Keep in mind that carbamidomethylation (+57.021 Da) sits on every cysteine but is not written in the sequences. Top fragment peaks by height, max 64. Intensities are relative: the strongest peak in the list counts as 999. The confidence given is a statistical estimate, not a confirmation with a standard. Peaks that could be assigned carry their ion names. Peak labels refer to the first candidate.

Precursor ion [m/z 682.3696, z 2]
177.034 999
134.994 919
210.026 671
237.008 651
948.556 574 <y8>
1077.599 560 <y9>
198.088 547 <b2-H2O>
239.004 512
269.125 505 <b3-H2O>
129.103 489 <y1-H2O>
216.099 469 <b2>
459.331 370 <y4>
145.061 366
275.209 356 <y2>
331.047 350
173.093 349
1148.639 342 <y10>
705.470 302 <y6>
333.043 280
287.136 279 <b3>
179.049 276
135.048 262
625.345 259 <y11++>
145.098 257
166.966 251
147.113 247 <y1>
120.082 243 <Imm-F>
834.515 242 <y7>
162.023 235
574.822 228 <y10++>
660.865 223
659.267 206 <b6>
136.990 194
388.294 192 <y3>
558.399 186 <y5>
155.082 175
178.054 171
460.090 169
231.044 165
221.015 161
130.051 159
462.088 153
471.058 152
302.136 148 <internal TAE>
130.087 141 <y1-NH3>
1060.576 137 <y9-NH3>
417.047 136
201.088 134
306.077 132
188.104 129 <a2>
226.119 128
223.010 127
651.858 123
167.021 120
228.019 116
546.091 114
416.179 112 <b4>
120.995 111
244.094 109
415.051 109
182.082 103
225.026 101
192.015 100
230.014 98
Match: [+43.0058]-ATAENEFVALKK
ID confidence: 99%
Modified residues: carbamylation on the N-terminus
Molecular formula: C60H98N16O20
Calculated monoisotopic mass: 1362.7143 Da
Error: +7.6 ppm
Share of listed intensity explained: 42%
Bonds covered: 11 of 11
Observed mass: 1362.725 Da
Order not shown by the fragments: none

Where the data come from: Sampled organism(s): Homo sapiens. The sample: strain: HEK293; material: cells; method: affinity purification LC-MS/MS, Q Exactive; treatment: GST control bait. The sample was digested using trypsin. Fragmented by HCD.